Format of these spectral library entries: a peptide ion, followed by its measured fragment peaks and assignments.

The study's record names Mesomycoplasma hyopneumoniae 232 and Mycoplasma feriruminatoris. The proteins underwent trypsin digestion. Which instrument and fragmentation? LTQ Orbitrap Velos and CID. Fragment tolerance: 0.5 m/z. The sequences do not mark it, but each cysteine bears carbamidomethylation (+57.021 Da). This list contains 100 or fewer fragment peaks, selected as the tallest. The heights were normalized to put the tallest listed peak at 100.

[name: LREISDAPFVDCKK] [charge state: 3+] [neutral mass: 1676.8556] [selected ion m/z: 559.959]
187.1 (11.5)
188.2 (2.1)
200.1 (2.6)
217.2 (6.2)
228.2 (2.7)
245.0 (5.7)
276.2 (2.2)
289.1 (2.1)
325.4 (2.3)
344.2 (2.0)
357.5 (2.1)
358.3 (2.3)
370.5 (3.0)
379.4 (7.3)
384.5 (3.9)
399.3 (3.5) "b3"
404.2 (2.3)
417.3 (2.7)
418.5 (2.1)
419.3 (2.7)
427.6 (2.7)
435.3 (18.6) "y3"
436.5 (5.4)
437.3 (2.2)
438.4 (10.9) "y7-H2O(2+)"
441.8 (6.9)
445.1 (2.1)
447.4 (100.0) "y7(2+)"
448.3 (12.8)
459.3 (4.3)
466.5 (2.8)
467.6 (2.0)
471.2 (2.2)
473.2 (2.2)
474.1 (3.5)
479.5 (2.5)
482.9 (46.6) "y8(2+)"
484.0 (6.4)
485.1 (5.0)
492.2 (3.5)
493.2 (4.0)
494.1 (2.8)
501.5 (3.5)
506.2 (5.3)
506.9 (2.6)
510.1 (2.4)
512.3 (5.0) "b4"
514.5 (3.0)
515.4 (3.8)
523.7 (3.4)
528.5 (2.4)
529.5 (2.9)
531.6 (3.7)
532.4 (5.3)
533.3 (2.3)
581.5 (2.0)
582.5 (2.2)
583.5 (2.7)
599.4 (3.7) "b5"
601.4 (2.0)
617.4 (2.1)
619.2 (2.4)
631.4 (2.5)
640.7 (2.1)
649.4 (36.4) "y5"
650.4 (11.3) "y5 M+1"
651.4 (2.4)
667.1 (5.6)
668.2 (3.4)
672.4 (2.9)
696.5 (2.1)
704.7 (3.4)
714.4 (50.7) "b6"
715.4 (17.7) "b6 M+1"
716.4 (4.4)
744.5 (2.6)
747.5 (2.5)
762.5 (2.8)
765.5 (2.1)
767.5 (2.7)
775.4 (4.3)
776.4 (2.2)
785.5 (73.6) "b7"
786.5 (24.7) "b7 M+1"
787.4 (5.2)
796.5 (30.3) "y6"
797.4 (8.7) "y6 M+1"
798.4 (2.5)
830.6 (3.3)
831.6 (2.0)
887.6 (2.2)
890.6 (6.4)
891.6 (2.9)
893.6 (25.0) "y7"
894.5 (12.5) "y7 M+1"
931.5 (37.7)
932.6 (18.5)
933.6 (5.8)
1029.6 (5.9) "b9"
1030.6 (3.1) "b9 M+1"
Confidence: confident, 99%